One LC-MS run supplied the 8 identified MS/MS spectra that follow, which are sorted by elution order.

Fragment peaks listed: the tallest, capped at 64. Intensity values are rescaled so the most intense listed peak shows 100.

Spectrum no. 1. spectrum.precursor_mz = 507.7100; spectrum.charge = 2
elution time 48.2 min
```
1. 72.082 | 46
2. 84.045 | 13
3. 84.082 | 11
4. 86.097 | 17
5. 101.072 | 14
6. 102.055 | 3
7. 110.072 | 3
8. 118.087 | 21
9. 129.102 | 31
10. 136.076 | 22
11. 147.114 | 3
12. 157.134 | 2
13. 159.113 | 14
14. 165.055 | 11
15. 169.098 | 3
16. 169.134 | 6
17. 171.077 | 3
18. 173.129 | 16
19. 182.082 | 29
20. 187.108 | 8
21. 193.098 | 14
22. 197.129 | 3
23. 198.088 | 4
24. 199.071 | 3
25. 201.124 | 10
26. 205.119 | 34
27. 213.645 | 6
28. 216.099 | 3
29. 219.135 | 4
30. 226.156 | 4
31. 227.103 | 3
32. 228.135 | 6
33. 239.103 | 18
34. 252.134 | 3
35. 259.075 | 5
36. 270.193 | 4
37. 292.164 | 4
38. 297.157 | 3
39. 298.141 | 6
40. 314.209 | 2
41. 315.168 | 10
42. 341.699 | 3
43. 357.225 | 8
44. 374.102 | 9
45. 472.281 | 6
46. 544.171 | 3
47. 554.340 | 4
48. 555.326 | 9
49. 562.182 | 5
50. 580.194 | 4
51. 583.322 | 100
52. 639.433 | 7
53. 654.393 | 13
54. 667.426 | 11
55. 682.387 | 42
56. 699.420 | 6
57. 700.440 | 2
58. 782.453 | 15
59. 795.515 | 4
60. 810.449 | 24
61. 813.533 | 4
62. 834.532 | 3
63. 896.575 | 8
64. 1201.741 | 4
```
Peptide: EM[+15.9949]DSTPVGY, 0.85
Peak annotations: y(1) (182.082) | y(2) (239.103) | b(5) (580.194) | b(2)-H2O (259.075) | b(3)-H2O (374.102) | b(5)-H2O (562.182) | a(1) (102.055) | imm V (72.082) | imm E-H2O (84.045) | imm Y (136.076)

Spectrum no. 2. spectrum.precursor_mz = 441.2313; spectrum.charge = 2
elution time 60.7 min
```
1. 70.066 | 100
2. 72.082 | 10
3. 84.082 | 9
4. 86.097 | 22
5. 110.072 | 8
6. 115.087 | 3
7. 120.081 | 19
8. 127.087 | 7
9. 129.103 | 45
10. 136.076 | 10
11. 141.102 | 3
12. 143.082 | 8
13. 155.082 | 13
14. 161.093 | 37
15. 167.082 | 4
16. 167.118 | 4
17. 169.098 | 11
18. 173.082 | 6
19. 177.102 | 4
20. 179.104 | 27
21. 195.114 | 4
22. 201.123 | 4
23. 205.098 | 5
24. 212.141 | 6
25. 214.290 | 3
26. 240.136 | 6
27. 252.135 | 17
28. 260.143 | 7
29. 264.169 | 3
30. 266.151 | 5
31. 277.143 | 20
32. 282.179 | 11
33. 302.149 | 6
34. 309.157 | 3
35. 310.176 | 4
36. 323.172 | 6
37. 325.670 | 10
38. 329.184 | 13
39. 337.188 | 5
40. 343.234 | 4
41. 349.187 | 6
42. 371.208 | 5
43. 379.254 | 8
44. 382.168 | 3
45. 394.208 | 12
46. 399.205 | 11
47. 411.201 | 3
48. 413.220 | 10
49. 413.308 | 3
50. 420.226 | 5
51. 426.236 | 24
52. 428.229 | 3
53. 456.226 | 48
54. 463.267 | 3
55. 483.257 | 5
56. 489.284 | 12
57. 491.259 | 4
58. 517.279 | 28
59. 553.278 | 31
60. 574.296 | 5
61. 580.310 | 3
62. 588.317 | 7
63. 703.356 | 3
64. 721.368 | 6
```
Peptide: FGPPGPPAAA, 0.95
Peak annotations: y(2) (161.093) | y(4) (329.184) | y(5) (426.236) | y(6) (483.257) | y(7) (580.310) | b(2) (205.098) | b(3) (302.149) | b(4) (399.205) | b(5) (456.226) | b(6) (553.278) | b(8) (721.368) | y(2)-H2O (143.082) | b(8)-H2O (703.356) | a(2) (177.102) | a(4) (371.208) | a(5) (428.229) | int. GP-CO (127.087) | int. PA-CO (141.102) | int. GP (155.082) | int. PP-CO (167.118) | int. PA (169.098) | int. PP (195.114) | int. PAA (240.136) | int. GPP (252.135) | int. PPA (266.151) | int. GPPG (309.157) | int. GPPA (323.172) | int. PPAA (337.188) | int. PPGP (349.187) | int. PGPPA (420.226) | int. PGPPAA (491.259) | int. PPGPPA (517.279) | imm P (70.066) | imm F (120.081)

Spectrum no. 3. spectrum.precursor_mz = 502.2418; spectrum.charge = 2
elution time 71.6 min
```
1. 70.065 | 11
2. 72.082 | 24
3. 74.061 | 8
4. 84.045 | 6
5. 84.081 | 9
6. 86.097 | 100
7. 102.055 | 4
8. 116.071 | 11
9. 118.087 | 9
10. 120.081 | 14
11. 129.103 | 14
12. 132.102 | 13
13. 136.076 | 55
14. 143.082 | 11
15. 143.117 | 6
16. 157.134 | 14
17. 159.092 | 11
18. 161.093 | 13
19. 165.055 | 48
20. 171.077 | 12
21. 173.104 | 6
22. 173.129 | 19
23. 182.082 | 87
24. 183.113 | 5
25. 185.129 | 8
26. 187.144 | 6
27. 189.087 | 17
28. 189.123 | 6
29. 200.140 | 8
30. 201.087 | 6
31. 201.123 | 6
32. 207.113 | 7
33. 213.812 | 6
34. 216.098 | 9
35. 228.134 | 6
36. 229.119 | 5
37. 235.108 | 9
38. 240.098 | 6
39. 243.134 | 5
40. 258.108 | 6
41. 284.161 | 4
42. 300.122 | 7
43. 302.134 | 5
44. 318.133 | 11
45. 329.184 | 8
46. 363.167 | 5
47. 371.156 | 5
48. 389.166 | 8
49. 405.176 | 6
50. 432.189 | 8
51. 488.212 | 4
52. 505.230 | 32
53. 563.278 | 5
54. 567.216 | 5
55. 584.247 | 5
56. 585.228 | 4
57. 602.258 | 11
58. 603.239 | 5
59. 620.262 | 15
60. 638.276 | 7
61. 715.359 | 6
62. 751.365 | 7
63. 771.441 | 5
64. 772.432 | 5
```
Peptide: STSFTNIAY, 0.85
Peak annotations: y(1) (182.082) | b(2) (189.087) | b(6) (638.276) | b(7) (751.365) | y(2)-H2O (235.108) | y(5)-H2O (563.278) | b(2)-H2O (171.077) | b(3)-H2O (258.108) | b(4)-H2O (405.176) | b(6)-H2O (620.262) | a(2) (161.093) | int. IA-CO (157.134) | int. IA (185.129) | int. NI-CO (200.140) | int. TN (216.098) | int. NI (228.134) | int. TNI (329.184) | int. FTN (363.167) | imm T (74.061) | imm L/I (86.097) | imm F (120.081) | imm Y (136.076)

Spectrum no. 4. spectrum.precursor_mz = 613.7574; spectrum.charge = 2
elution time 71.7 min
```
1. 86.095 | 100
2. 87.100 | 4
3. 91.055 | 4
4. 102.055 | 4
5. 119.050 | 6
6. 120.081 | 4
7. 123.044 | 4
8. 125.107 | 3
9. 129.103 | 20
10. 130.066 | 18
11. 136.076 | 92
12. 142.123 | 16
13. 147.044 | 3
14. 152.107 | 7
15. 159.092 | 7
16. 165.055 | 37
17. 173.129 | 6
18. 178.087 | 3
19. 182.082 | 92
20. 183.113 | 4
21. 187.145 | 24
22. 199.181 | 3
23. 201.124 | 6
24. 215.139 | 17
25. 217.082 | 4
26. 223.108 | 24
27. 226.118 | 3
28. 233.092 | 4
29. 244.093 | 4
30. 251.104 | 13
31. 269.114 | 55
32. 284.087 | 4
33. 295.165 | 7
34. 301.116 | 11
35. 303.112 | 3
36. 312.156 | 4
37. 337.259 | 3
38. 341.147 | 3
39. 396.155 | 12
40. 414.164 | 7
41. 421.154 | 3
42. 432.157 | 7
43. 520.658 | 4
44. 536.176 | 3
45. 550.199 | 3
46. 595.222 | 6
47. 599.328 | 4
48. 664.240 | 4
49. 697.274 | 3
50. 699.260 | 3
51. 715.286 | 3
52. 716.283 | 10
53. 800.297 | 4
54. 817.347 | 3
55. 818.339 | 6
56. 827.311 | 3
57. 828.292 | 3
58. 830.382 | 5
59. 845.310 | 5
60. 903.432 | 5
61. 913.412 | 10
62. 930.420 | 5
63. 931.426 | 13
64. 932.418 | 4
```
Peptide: YSYMGNEISY, 0.95
Peak annotations: y(1) (182.082) | y(2) (269.114) | b(2) (251.104) | b(3) (414.164) | b(6) (716.283) | b(7) (845.310) | b(2)-H2O (233.092) | b(3)-H2O (396.155) | b(7)-H2O (827.311) | b(7)-NH3 (828.292) | a(2) (223.108) | int. IS-CO (173.129) | int. IS-H2O (183.113) | int. IS (201.124) | int. NE (244.093) | int. GNE (301.116) | int. MGN (303.112) | int. MGNE (432.157) | imm L/I (86.095) | imm E (102.055) | imm Y (136.076) | imm L/I isotope (87.100)

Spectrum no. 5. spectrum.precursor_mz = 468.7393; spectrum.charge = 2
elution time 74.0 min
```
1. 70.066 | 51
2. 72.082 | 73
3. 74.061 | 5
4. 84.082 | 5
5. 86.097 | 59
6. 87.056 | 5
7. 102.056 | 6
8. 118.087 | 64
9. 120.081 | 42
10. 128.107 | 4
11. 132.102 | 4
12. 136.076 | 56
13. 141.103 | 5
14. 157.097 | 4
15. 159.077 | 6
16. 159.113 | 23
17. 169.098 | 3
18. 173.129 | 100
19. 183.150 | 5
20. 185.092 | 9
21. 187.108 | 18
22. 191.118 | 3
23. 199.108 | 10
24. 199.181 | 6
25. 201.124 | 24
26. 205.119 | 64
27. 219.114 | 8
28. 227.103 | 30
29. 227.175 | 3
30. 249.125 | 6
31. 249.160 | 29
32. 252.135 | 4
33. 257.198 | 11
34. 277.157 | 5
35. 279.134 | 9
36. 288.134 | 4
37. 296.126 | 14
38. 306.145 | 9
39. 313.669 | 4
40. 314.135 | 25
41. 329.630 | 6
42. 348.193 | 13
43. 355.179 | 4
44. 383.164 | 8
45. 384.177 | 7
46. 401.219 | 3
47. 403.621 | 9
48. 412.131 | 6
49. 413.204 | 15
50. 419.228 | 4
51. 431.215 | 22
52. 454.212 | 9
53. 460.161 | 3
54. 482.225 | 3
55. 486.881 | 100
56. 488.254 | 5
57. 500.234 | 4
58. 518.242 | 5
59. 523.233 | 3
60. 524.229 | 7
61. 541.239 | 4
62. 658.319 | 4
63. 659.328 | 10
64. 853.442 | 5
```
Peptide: SIFASPESV, 0.95
Peak annotations: y(1) (118.087) | y(2) (205.119) | y(4) (431.215) | y(5) (518.242) | b(2) (201.124) | b(3) (348.193) | b(4) (419.228) | y(2)-H2O (187.108) | y(4)-H2O (413.204) | y(5)-H2O (500.234) | b(4)-H2O (401.219) | b(5)-H2O (488.254) | a(2) (173.129) | int. SP-CO (157.097) | int. AS (159.077) | int. SP (185.092) | int. FA-CO (191.118) | int. PE-CO (199.108) | int. FA (219.114) | int. PE (227.103) | int. FAS-H2O (288.134) | int. SPE-H2O (296.126) | int. FAS (306.145) | int. SPE (314.135) | imm P (70.066) | imm V (72.082) | imm L/I (86.097) | imm E (102.056) | imm F (120.081)

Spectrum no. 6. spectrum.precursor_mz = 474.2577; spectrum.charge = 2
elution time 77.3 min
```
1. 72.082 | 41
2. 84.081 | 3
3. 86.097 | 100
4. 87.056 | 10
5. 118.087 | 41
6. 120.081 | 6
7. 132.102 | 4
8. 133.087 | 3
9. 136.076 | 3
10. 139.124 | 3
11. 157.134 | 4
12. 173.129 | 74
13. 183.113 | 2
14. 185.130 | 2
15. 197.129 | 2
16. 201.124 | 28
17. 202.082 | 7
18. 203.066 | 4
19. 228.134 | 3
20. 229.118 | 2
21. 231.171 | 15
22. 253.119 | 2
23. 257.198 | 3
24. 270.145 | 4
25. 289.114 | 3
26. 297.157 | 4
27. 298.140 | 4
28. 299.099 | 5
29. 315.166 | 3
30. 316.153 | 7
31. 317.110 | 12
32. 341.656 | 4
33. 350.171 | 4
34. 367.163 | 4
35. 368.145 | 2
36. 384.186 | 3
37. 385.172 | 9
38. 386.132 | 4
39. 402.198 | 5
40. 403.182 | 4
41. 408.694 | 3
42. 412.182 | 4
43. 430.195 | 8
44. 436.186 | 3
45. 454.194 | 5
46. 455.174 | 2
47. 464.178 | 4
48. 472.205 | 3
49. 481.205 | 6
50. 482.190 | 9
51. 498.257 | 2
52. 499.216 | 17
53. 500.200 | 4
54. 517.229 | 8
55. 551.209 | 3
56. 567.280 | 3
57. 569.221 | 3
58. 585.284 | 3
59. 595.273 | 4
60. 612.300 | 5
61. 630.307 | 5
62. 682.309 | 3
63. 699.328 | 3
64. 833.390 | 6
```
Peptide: SIDSNISLV, 0.98
Peak annotations: y(1) (118.087) | y(2) (231.171) | b(2) (201.124) | b(3) (316.153) | b(4) (403.182) | b(5) (517.229) | b(6) (630.307) | b(2)-H2O (183.113) | b(3)-H2O (298.140) | b(4)-H2O (385.172) | b(5)-H2O (499.216) | b(5)-NH3 (500.200) | b(6)-H2O (612.300) | b(7)-H2O (699.328) | a(2) (173.129) | int. SN (202.082) | int. DS (203.066) | int. NI (228.134) | int. ID (229.118) | int. SNI-H2O (297.157) | int. DSN-H2O (299.099) | int. SNI (315.166) | int. DSN (317.110) | int. SNIS (402.198) | int. IDSN (430.195) | imm V (72.082) | imm L/I (86.097) | imm N (87.056)

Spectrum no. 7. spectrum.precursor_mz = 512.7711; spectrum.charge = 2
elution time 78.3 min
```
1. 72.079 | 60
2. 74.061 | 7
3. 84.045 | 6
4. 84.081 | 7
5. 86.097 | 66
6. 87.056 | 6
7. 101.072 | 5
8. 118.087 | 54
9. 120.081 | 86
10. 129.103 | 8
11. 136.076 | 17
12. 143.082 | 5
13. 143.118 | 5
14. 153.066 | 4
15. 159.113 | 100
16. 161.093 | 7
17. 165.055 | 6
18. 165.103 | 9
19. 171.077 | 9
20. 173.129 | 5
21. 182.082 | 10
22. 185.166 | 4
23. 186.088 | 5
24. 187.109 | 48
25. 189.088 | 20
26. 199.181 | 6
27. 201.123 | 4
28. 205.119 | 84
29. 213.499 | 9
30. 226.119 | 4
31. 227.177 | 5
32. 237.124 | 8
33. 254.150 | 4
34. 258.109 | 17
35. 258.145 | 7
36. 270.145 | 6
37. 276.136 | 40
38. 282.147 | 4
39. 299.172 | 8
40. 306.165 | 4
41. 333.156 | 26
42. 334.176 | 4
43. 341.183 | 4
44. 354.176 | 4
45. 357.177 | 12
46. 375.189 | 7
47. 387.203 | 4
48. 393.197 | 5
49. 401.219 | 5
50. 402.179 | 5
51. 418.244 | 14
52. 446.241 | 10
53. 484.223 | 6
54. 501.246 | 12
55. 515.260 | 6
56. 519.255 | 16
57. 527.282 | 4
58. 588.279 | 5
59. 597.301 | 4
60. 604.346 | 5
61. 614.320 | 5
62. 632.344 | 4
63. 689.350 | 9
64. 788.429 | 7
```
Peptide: SVFQGISTSV, 0.95
Peak annotations: y(1) (118.087) | y(2) (205.119) | y(3) (306.165) | y(4) (393.197) | b(2) (187.109) | b(3) (334.176) | b(5) (519.255) | b(6) (632.344) | y(4)-H2O (375.189) | b(5)-H2O (501.246) | b(6)-H2O (614.320) | a(2) (159.113) | a(6) (604.346) | int. ST-CO (161.093) | int. ST-H2O (171.077) | int. IS-CO (173.129) | int. QG (186.088) | int. ST (189.088) | int. IS (201.123) | int. GIS (258.145) | int. FQ (276.136) | int. QGI (299.172) | int. FQG (333.156) | int. FQGI (446.241) | imm V (72.079) | imm T (74.061) | imm Q-NH3 (84.045) | imm L/I (86.097) | imm Q (101.072) | imm F (120.081)

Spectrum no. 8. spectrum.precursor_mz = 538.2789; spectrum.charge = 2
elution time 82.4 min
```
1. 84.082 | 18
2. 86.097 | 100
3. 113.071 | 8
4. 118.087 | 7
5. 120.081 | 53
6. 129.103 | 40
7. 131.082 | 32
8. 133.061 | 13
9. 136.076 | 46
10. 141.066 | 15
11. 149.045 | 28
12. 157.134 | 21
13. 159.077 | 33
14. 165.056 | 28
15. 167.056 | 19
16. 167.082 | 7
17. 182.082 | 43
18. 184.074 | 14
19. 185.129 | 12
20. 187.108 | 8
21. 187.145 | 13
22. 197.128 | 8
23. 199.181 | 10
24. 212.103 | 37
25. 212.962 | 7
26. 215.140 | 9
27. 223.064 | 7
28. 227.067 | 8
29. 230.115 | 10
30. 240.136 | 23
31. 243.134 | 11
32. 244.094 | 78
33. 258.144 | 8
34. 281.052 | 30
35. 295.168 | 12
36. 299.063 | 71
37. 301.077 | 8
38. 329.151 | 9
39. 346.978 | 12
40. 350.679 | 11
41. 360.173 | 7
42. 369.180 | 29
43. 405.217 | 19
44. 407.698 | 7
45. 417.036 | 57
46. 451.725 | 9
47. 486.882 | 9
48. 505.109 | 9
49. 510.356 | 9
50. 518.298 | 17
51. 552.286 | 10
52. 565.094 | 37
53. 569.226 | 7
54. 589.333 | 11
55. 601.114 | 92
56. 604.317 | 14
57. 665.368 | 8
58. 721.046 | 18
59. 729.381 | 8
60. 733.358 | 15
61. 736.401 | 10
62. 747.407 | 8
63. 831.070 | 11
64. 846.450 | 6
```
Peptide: ASALEKFFY, 0.95
Peak annotations: y(1) (182.082) | y(2) (329.151) | y(4) (604.317) | y(5) (733.358) | y(6) (846.450) | b(2) (159.077) | b(3) (230.115) | b(7) (747.407) | b(2)-H2O (141.066) | b(3)-H2O (212.103) | a(2) (131.082) | int. EKF (405.217) | int. LEKF (518.298) | int. EKFF (552.286) | imm K-NH3 (84.082) | imm L/I (86.097) | imm F (120.081) | imm Y (136.076)

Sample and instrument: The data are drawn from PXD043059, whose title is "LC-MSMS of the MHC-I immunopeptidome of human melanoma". The sample analysed here came from Homo sapiens. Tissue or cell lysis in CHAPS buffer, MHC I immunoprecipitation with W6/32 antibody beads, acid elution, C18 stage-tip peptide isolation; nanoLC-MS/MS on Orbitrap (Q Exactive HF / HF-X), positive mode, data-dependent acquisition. Sample details: extract: MHC class I immunoprecipitated peptides. Take into account that no protease digestion was applied to these peptides.